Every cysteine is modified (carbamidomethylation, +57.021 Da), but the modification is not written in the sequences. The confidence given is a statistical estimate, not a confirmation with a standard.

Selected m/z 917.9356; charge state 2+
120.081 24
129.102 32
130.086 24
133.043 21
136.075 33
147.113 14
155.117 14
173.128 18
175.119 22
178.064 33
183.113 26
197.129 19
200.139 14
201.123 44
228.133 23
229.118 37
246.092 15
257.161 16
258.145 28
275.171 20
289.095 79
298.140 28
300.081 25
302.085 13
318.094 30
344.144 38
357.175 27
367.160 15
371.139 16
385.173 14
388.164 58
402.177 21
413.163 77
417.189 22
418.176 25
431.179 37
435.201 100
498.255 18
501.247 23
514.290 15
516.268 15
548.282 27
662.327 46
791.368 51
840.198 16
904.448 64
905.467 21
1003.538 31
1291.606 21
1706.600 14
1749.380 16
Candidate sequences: {"LDDSICQVIENICQK": 0.99}
Modified residues: only the fixed ones
Elemental formula: C75H127N21O28S2
Fragment matches: 147.113 y1 +K | 275.171 y2 +Q | 435.201 y3 +C | 548.282 y4 +I | 662.327 y5 +N | 791.368 y6 +E | 904.448 y7 +I | 1003.538 y8 +V | 1291.606 y10 +CQ | 229.118 b2 +LD | 344.144 b3 +D | 431.179 b4 +S | 129.102 y1-H2O | 130.086 y1-NH3 | 257.161 y2-H2O | 258.145 y2-NH3 | 417.189 y3-H2O | 418.176 y3-NH3 | 413.163 b4-H2O | 201.123 a2 | 200.139 int QV-CO | 228.133 int QV | 289.095 int CQ | 300.081 int DDS-H2O | 318.094 int DDS | 357.175 int IEN | 388.164 int CQV | 402.177 int ICQ | 501.247 int ICQV | 133.043 imm C(cam)

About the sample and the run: The study covers Candida albicans and Proteus mirabilis HI4320. Sample conditions: strain: HI4320; medium: KBM cell culture medium; treatment: none (unconditioned medium); time: 5 h. Digestion enzyme: trypsin. For these measurements the instrument was Q Exactive HF.